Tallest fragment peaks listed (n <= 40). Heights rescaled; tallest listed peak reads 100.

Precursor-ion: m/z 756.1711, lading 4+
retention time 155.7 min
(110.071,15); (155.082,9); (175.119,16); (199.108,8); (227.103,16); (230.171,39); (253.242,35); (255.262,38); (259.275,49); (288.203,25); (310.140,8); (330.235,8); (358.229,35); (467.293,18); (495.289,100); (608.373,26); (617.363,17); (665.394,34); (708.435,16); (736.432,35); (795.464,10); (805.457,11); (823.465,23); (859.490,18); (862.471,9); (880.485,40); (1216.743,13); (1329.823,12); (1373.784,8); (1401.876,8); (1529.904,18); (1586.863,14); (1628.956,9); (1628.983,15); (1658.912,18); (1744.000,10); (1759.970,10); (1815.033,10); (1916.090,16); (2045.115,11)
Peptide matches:
- (+229.16)-QHLGASGPETADVEALK(+229.16)LEVTELR	0.99
PTMs: a TMT 6/10/11-plex tag on the N-terminus and a TMT 6/10/11-plex tag on K17; Chemical formula: C126[13C]8H223N33[15N]2O43; Monoisotopic mass: 3020.6548 Da; Precursor mass error: +0.2 ppm; Share of listed intensity explained: 75%; Cleavages seen: 18 of 23; Source protein: c-Myc-binding protein (MGAL_10B092677, A0A8B6GPL4); Position in protein: 48-71; Observed mass: 3020.655 Da; Stretches of unproven order: P8-E9, E14-A15, L18-E19, V20-E22
Annotation:
495.289  b2
880.485  b7
230.171  intact tag
358.229  b1
736.432  b5
665.394  b4
608.373  b3
288.203  y2
823.465  b6
859.490  y7
1529.904  y11
467.293  a2
617.363  y5
708.435  a5
1916.090  y15
175.119  y1
227.103  PE internal
110.071  immonium H
1628.983  y12
1216.743  y8
1329.823  y9
805.457  b6-H2O
795.464  a6
1815.033  y14
1744.000  y13
862.471  b7-H2O
155.082  GP internal
330.235  a1
199.108  PE-CO internal

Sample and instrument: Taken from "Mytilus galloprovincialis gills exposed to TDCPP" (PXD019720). The specimen is from Mytilus galloprovincialis. Protein digestion was performed with trypsin. Instrument = LTQ Orbitrap Elite.